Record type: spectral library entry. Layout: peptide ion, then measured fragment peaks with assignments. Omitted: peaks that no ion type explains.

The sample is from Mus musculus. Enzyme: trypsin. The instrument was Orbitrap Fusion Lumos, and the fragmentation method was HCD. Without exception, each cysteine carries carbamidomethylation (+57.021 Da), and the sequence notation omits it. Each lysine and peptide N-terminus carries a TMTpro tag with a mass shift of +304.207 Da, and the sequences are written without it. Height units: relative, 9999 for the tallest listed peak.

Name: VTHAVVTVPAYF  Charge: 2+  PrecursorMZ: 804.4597
110.071 = 2070 H immonium / 120.081 = 1158 F immonium / 136.076 = 4873 Y immonium / 166.086 = 505 y1 / 305.214 = 2145 whole tag / 310.151 = 463 internal-THA /
329.149 = 4552 y2 / 332.160 = 2705 internal-PAY / 376.288 = 1172 a1 / 404.283 = 3911 b1 / 409.219 = 385 internal-THAV / 456.285 = 2112 b6²⁺ /
487.320 = 1101 b2-H2O / 497.239 = 1841 y4 / 497.803 = 9999 b7-H2O²⁺ / 505.330 = 5160 b2 / 506.809 = 581 b7²⁺ / 614.394 = 1187 a3 /
624.378 = 608 b3-H2O / 642.389 = 5116 b3 / 685.431 = 1121 a4 / 713.426 = 6873 b4 / 784.499 = 924 a5 / 812.494 = 4119 b5 /
883.567 = 399 a6 / 911.562 = 1865 b6 / 994.599 = 2624 b7-H2O / 1012.609 = 431 b7
Confidence: secure

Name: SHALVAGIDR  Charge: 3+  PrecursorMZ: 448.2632
110.071 = 2524 H immonium / 112.087 = 178 R-NH3 immonium / 143.118 = 345 internal-VA-CO / 157.134 = 293 internal-AL-CO / 158.092 = 412 y1-NH3 / 171.113 = 259 internal-VA /
175.119 = 2868 y1 / 185.128 = 204 internal-AL / 228.134 = 390 internal-VAG / 256.151 = 850 b2-H2O²⁺ / 265.156 = 9999 b2²⁺ / 273.119 = 1115 y2-NH3 /
290.146 = 164 y2 / 291.670 = 163 b3-H2O²⁺ / 300.675 = 5185 b3²⁺ / 305.214 = 698 whole tag / 357.177 = 191 internal-AGID / 357.217 = 765 b4²⁺ /
364.252 = 310 a1 / 386.204 = 171 y3-NH3 / 392.246 = 3352 b1 / 443.225 = 329 y4-NH3 / 460.251 = 1322 y4 / 501.310 = 571 a2 /
511.295 = 334 b2-H2O / 514.262 = 381 y5-NH3 / 529.305 = 2243 b2 / 531.288 = 4235 y5 / 572.347 = 337 a3 / 600.342 = 1609 b3 /
613.331 = 153 y6-NH3 / 630.357 = 3425 y6 / 713.427 = 182 b4 / 743.440 = 1994 y7 / 814.477 = 872 y8
Confidence: secure